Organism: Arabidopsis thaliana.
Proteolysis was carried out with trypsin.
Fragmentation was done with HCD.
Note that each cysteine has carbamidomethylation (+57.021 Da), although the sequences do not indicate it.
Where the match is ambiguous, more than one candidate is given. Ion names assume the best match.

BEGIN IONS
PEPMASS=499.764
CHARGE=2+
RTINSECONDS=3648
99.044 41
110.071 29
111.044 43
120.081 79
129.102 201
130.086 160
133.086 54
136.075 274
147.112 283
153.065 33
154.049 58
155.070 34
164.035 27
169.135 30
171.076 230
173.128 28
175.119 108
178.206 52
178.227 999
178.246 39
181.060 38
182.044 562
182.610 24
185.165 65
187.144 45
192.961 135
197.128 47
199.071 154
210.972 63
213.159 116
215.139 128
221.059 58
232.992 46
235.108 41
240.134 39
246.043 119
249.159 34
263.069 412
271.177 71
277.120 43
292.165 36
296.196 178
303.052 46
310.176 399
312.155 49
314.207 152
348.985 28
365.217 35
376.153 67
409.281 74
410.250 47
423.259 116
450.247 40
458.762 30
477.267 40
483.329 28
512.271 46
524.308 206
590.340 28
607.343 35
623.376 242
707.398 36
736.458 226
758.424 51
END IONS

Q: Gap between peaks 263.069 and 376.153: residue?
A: The two peaks differ by 113.084; this matches leucine or isoleucine (L/I), residue mass 113.084.

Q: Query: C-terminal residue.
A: K, lysine.

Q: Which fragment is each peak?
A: 263.069 -> b2+; 310.176 -> y2+; 147.112 -> y1+; 136.075 -> immonium Y; 623.376 -> y5+; 736.458 -> y6+; 524.308 -> y4+; 129.102 -> y1-H2O+; 296.196 -> internal-LVT-H2O; 130.086 -> y1-NH3+; 199.071 -> b2-CH4SO+; 314.207 -> internal-LVT; 423.259 -> y3+; 376.153 -> b3+; 312.155 -> b3-CH4SO+; 512.271 -> b5-CH4SO+; 477.267 -> internal-VTLY; 292.165 -> y2-H2O+

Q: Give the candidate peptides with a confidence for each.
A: DM(ox)LVTLYK - very strong, 99%

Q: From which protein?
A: Guanine nucleotide-binding protein-like NSN1 (NSN1, Q9M8Z5), residues 348 to 355 (shared; other genes: 2).

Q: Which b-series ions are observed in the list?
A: b2 and b3.